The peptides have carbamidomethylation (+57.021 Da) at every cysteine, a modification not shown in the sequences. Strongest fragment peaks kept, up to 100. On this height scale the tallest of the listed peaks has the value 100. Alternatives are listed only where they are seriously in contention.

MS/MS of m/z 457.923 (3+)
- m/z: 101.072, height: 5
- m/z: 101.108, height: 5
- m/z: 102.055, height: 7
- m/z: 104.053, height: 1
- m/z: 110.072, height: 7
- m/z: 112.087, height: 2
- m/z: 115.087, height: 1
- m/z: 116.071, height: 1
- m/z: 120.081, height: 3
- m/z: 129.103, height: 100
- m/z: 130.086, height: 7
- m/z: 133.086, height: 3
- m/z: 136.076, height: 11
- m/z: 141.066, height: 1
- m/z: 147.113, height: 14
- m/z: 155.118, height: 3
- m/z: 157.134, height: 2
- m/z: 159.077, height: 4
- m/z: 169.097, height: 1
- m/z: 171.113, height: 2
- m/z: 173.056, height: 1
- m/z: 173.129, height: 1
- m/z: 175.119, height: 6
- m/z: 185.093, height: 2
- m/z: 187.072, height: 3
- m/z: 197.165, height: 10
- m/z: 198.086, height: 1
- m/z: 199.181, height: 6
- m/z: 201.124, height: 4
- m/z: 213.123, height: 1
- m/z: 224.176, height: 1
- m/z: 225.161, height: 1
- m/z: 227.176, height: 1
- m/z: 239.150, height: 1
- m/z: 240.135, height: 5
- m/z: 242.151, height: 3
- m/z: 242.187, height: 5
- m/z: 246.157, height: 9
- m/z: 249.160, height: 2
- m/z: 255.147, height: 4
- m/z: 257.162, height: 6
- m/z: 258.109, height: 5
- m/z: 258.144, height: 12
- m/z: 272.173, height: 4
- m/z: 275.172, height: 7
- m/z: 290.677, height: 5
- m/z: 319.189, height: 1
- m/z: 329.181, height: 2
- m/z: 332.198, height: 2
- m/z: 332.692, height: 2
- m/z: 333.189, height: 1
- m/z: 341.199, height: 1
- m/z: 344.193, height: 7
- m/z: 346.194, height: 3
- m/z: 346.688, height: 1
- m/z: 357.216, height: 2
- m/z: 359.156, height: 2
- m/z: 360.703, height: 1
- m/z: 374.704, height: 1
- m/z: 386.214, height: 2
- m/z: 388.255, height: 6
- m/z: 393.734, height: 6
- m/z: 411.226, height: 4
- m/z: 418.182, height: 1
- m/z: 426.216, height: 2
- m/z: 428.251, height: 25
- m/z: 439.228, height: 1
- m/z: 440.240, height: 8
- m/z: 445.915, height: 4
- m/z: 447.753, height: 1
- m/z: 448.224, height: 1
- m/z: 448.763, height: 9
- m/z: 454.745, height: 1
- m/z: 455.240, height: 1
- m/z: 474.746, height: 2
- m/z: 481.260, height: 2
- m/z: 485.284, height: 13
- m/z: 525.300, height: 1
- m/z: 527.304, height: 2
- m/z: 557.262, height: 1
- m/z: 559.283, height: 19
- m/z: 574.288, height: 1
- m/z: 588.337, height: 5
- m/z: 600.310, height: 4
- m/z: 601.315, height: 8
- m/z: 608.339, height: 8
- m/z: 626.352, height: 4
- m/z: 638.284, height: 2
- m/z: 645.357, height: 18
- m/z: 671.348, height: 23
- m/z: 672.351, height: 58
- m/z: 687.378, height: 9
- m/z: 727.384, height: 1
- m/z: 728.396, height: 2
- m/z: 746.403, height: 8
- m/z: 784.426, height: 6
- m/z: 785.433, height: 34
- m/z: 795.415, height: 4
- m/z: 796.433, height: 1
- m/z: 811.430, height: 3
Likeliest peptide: KEVAPTTGEAIQK
P(correct): 99%
Molecular formula: C59H102N16O21 | Calculated mass: 1370.7405 Da | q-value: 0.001 | Source protein: Charged multivesicular body protein 4 (shrb, Q8T0Q4) | Protein's organism: Drosophila melanogaster | Stretches of unproven order: K1-E2, E9-A10
Fragment annotation:
m/z 101.072: immonium Q
m/z 101.108: a1
m/z 102.055: immonium E
m/z 129.103: y1-H2O
m/z 130.086: y1-NH3
m/z 147.113: y1
m/z 240.135: b2-H2O
m/z 257.162: y2-H2O
m/z 258.109: internal GEA
m/z 258.144: b2
m/z 275.172: y2
m/z 357.216: b3
m/z 359.156: internal TGEA
m/z 388.255: y3
m/z 411.226: b4-NH3
m/z 428.251: b4
m/z 448.224: b9-H2O²⁺
m/z 525.300: b5
m/z 588.337: y5
m/z 608.339: b6-H2O
m/z 626.352: b6
m/z 645.357: y6
m/z 728.396: y7-H2O
m/z 746.403: y7
m/z 784.426: b8

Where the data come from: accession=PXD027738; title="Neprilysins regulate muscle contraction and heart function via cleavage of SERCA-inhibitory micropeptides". Biological source: Drosophila melanogaster. The sample: material: third instar larvae; genotype: mef2-Gal4 > UAS-Nep4A::roGFP (muscle overexpression of GFP-tagged Nep4); treatment: bait: Nep4A::roGFP; extract: anti-GFP pull-down, on-bead tryptic digest. For digestion, trypsin was used. The mass spectrometer used for acquisition was Q Exactive.